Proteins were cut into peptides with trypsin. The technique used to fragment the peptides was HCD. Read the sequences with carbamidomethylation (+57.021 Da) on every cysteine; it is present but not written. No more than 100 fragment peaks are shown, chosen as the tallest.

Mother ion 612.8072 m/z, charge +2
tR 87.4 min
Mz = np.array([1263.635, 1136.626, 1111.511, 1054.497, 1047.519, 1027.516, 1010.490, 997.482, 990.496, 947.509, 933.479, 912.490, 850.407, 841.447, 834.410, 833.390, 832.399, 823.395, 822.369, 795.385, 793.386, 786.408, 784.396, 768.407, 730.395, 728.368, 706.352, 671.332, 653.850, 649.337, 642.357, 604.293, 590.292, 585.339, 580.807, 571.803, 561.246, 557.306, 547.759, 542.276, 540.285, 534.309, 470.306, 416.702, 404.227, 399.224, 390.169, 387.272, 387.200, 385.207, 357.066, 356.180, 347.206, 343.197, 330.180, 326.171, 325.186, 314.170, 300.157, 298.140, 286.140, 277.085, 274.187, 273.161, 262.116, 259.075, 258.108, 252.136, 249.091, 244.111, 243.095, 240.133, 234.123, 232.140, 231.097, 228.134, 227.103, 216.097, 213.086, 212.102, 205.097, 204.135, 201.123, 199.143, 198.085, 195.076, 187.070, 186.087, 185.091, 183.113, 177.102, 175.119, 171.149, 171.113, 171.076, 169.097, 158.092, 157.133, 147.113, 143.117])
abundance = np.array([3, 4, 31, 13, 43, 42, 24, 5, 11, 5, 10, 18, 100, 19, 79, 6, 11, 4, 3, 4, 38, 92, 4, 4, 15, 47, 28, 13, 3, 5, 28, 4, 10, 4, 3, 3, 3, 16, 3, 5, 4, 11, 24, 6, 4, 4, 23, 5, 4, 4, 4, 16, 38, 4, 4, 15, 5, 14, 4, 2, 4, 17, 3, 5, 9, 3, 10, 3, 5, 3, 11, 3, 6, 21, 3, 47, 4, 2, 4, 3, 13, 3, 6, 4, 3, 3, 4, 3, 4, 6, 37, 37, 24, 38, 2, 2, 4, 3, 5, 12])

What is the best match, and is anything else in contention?
1) LGGFGSGDM(+15.99)LVR (prob. 99%)

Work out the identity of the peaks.
143.12 a2
158.09 y1-NH3
171.11 b2
175.12 y1
228.13 b3
262.12 internal GGF
274.19 y2
387.27 y3
416.70 y8-H2O^2
470.31 y4-CH4SO
534.31 y4
580.81 precursor-CH4SO^2
585.34 y5-CH4SO
604.29 precursor-NH3^2
642.36 y6-CH4SO
649.34 y5
706.35 y6
786.41 y8-CH4SO
793.39 y7
832.40 y8-H2O
850.41 y8
933.48 y9-CH4SO
990.50 y10-CH4SO
997.48 y9
1047.52 y11-CH4SO
1054.50 y10
1111.51 y11

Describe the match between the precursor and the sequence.
With a calculated m/z of 612.8057, the error comes to +2.4 ppm.

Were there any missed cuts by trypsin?
No missed cleavages.